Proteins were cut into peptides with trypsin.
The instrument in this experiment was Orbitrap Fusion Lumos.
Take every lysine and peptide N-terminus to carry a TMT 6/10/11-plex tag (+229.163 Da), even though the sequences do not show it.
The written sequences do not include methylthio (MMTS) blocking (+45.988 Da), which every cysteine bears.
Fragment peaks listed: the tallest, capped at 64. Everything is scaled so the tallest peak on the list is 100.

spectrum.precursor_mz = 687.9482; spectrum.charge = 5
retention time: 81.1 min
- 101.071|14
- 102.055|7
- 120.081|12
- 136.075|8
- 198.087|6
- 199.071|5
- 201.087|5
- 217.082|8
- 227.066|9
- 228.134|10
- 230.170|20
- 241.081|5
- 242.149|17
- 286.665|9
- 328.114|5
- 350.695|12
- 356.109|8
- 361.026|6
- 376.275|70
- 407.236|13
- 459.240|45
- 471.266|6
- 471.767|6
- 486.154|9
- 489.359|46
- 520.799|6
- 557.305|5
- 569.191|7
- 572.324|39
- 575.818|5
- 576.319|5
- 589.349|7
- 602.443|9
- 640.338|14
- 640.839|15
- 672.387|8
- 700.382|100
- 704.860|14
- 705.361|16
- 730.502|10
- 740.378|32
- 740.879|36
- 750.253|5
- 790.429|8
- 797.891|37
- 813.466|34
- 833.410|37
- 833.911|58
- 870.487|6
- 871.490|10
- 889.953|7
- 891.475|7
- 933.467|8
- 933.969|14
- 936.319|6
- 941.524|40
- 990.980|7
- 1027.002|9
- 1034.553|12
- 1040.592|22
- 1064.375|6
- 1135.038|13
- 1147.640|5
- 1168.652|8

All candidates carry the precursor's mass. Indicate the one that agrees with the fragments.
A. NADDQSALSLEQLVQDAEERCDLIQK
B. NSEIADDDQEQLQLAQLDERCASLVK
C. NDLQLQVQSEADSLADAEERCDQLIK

Option C.

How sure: confident, 99%
Identified fragments: 101.071 imm(Q); 102.055 imm(E); 199.071 internal SE-H2O; 201.087 internal EA; 217.082 internal SE; 228.134 internal QV; 230.170 whole tag; 242.149 internal LQ; 376.275 y1; 459.240 b2; 489.359 y2; 572.324 b3; 575.818 y7²⁺; 576.319 y7²⁺ iso1; 602.443 y3; 640.338 y8²⁺; 640.839 y8²⁺ iso1; 672.387 a4; 700.382 b4; 704.860 y9²⁺; 705.361 y9²⁺ iso1; 730.502 y4; 740.378 y10²⁺; 740.879 y10²⁺ iso1; 797.891 y11²⁺; 813.466 b5; 833.410 y12²⁺; 833.911 y12²⁺ iso1; 889.953 y13²⁺; 933.467 y14²⁺; 933.969 y14²⁺ iso1; 941.524 b6; 990.980 y15²⁺; 1040.592 b7; 1168.652 b8